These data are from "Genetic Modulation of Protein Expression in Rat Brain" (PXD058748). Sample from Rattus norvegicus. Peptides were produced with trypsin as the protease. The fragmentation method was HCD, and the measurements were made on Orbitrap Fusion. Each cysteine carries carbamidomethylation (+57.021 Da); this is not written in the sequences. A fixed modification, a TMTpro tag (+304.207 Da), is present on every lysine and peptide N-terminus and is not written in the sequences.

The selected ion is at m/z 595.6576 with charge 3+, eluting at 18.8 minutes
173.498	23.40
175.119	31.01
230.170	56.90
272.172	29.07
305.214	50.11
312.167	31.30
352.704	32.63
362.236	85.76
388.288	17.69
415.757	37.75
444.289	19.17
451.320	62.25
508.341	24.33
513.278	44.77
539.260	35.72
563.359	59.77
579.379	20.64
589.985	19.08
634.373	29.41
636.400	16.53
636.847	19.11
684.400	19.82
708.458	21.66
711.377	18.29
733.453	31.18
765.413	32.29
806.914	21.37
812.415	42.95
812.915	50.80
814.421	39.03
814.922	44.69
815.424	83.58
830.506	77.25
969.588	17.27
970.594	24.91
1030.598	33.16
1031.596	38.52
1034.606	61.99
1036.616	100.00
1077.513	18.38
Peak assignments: 175.119 y1 +R; 513.278 y5; 711.377 y7 +PT; 636.847 b9(2+); 312.167 y3-NH3; 589.985 precursor-NH3(3+); 305.214 tag ion
Putative IDs:
  RLEAENGPTPSPGR (0.60)
  other (0.40)